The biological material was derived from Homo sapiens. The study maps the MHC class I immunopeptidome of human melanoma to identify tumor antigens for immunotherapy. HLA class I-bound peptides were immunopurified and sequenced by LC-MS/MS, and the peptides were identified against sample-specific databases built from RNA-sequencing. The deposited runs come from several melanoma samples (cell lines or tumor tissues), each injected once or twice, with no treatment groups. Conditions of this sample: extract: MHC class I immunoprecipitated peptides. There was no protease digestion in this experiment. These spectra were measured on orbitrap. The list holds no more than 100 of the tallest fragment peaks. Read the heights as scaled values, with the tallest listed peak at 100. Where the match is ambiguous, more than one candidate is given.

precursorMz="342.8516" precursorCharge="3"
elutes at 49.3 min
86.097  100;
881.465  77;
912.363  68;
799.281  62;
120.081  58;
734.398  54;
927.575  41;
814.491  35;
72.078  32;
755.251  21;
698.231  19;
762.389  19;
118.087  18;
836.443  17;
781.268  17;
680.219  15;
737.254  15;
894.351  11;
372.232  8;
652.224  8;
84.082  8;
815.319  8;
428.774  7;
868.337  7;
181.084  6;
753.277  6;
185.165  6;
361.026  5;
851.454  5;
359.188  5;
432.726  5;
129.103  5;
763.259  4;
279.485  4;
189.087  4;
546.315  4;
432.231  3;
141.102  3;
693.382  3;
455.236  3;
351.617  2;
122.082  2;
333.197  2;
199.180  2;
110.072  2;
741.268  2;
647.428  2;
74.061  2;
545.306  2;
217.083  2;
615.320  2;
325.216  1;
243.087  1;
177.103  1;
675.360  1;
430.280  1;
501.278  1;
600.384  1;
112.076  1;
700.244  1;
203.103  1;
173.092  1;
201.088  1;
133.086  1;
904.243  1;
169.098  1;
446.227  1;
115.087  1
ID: SERKGGFFV
P(correct): 0.99
Chemical formula: C47H71N13O13 | Calculated monoisotopic mass: 1025.5294 Da | Error: +3.4 ppm | Backbone bonds with an ion: 5 of 8 | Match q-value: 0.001 | Protein: N-alpha-acetyltransferase 20 (NAA20, P61599) | Species: Homo sapiens | Precursor neutral mass: 1025.533 Da
Peaks accounted for:
  118.087 y1+
  217.083 b2+
  501.278 b4+
  615.320 b6+
  762.389 b7+
  455.236 b8++
  446.227 b8-H2O++
  189.087 a2+
  734.398 a7+
  84.082 K-NH3 immonium
  120.081 F immonium